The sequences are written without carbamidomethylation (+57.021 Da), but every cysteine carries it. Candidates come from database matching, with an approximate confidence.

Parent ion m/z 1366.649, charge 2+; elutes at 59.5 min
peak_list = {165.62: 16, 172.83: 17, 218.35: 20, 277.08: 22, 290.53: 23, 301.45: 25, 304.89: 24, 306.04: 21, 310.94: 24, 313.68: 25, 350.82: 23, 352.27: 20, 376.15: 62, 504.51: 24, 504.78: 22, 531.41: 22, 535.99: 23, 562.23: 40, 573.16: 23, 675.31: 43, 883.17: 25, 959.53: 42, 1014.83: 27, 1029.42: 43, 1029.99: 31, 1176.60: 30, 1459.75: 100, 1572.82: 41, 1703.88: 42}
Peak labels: 959.53 (y9) | 1459.75 (y15) | 1572.82 (y16) | 1703.88 (y17) | 376.15 (b3) | 562.23 (b4) | 675.31 (b5) | 1029.42 (b8)
Interpretation: [Delta:H(2)C(2)]-YGEWLGCHMIGAGVTDMIAEAVVAR (0.40); or anything else (0.60)

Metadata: Source organism: Flavobacterium johnsoniae UW101. Sample conditions: strain: UW101; extract: SDS-PAGE gel bands, trypsin digest. The digesting enzyme was trypsin. The mass spectrometer used for acquisition was Orbitrap Fusion Lumos.